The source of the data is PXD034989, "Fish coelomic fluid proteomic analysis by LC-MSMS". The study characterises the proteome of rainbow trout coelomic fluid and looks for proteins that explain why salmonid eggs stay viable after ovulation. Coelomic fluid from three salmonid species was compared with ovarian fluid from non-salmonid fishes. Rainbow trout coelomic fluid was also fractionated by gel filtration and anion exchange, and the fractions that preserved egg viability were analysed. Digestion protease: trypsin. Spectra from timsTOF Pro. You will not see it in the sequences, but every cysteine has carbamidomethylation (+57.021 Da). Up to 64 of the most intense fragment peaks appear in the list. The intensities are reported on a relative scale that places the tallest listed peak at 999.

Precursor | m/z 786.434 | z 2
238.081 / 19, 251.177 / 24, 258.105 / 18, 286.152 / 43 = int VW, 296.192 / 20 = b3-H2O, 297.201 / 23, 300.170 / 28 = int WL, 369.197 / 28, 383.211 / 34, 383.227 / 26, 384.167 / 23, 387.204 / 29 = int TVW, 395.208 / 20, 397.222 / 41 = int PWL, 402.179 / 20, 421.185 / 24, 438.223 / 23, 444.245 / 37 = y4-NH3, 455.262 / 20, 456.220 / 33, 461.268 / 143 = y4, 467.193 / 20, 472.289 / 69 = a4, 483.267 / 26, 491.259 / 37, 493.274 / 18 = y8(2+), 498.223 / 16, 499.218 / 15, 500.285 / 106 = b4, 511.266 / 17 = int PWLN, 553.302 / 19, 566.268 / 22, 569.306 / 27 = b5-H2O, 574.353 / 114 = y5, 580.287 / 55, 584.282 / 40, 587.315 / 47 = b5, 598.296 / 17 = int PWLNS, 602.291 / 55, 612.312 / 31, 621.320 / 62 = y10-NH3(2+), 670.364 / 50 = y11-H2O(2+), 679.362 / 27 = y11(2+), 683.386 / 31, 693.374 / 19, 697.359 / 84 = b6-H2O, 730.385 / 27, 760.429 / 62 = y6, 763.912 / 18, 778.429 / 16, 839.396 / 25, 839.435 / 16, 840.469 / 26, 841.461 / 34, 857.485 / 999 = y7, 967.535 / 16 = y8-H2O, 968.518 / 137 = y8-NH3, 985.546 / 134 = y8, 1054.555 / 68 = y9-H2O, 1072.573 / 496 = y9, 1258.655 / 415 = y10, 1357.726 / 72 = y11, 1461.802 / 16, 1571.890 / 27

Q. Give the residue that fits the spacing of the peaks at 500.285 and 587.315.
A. A residue mass of 87.032, that of serine (S), matches the observed gap of 87.030.

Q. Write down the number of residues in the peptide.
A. Residues: 13.

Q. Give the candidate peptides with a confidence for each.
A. ITVWSQPWLNSLK
Match probability: 99%

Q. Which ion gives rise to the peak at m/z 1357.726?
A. The m/z 1357.726 peak is y11, meaning the last 11 residues (VWSQPWLNSLK), charge 1+.

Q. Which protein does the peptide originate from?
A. Cystatin (P35481, Cyprinus carpio), residues 110 to 122 (shared; other genes: 10).